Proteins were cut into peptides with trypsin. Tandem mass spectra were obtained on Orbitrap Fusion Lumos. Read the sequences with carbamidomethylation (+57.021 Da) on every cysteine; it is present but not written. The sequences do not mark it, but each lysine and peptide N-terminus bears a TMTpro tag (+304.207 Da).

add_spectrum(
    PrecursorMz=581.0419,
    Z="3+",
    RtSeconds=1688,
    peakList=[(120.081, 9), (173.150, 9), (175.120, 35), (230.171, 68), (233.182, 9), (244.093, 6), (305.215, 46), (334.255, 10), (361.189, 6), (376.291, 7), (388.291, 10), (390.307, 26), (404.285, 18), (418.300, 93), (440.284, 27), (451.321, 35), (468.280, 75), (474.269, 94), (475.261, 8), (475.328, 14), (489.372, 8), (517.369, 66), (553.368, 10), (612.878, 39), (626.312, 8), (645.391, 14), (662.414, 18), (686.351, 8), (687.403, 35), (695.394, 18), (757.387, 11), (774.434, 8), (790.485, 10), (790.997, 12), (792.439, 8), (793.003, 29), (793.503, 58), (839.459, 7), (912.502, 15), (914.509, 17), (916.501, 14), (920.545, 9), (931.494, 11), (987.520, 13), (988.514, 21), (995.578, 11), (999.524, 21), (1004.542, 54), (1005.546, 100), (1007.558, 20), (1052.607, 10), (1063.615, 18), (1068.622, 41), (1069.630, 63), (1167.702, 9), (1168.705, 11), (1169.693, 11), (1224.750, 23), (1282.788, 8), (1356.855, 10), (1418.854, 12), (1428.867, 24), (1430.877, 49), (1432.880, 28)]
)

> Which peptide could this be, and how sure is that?
LVPKDEK
Probability correct: 90%

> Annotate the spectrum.
305.22 cleaved tag, 390.31 a(1), 418.30 b(1), 451.32 y(1), 489.37 a(2), 517.37 b(2), 612.88 y(5) 2+, 645.39 PKD internal, 662.41 y(6) 2+, 695.39 y(3), 774.43 PKDE internal, 1224.75 y(5)

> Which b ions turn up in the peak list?
b1 and b2.

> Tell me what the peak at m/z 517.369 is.
m/z 517.369 is assigned as b(2), that is, the first 2 residues (LV), charge 1+.

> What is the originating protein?
E3 ubiquitin-protein ligase HUWE1 (Huwe1, Q7TMY8), residues 974 to 980.

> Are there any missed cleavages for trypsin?
The missed-cleavage count is 1, with no cut after K4.